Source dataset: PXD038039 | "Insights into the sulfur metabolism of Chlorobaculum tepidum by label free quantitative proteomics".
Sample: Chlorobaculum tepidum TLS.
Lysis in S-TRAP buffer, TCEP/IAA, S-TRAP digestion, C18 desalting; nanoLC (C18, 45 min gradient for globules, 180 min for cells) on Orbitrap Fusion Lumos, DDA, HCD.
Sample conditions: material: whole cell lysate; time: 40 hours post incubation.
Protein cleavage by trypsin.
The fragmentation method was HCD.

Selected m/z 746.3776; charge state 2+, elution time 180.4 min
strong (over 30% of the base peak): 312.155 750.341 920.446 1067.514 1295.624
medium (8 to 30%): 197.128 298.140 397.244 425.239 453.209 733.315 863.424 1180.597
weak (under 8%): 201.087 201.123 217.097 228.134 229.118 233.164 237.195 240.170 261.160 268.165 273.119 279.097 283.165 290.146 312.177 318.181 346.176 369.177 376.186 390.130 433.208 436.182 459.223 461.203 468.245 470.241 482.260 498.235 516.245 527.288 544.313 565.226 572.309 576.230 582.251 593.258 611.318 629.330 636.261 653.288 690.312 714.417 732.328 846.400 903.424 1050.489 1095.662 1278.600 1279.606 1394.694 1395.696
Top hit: PVDLFGLPAEYDR [very strong, 99%]
PTMs: none
Theoretical neutral mass: 1490.7405 Da
Matched intensity: 93%
Source protein: DegT/DnrJ/EryC1/StrS family protein (CT1477, Q8KCE5)
Residues: 134-146
Organism: Chlorobaculum tepidum
Observed mass: 1490.741 Da
Fragment assignments:
b2 197.128
int(AE) 201.087
int(DL-CO) 201.123
int(DL) 229.118
int(LF-CO) 233.164
int(LF) 261.160
int(GLP) 268.165
y2-NH3 273.119
int(YD) 279.097
y2 290.146
int(PAE) 298.140
b3 312.155
int(LFG) 318.181
int(DLF) 376.186
a4 397.244
b4 425.239
int(DLFG) 433.208
y3-NH3 436.182
y3 453.209
int(PAEY) 461.203
a5 544.313
y4-NH3 565.226
b5 572.309
int(PAEYD) 576.230
y4 582.251
b6-H2O 611.318
b6 629.330
y5-NH3 636.261
y5 653.288
y6-H2O 732.328
y6-NH3 733.315
y6 750.341
y7-NH3 846.400
y7 863.424
y8-NH3 903.424
y8 920.446
y9-NH3 1050.489
y9 1067.514
y10 1180.597
y11-NH3 1278.600
y11-NH3 iso1 1279.606
y11 1295.624
y12 1394.694
y12 iso1 1395.696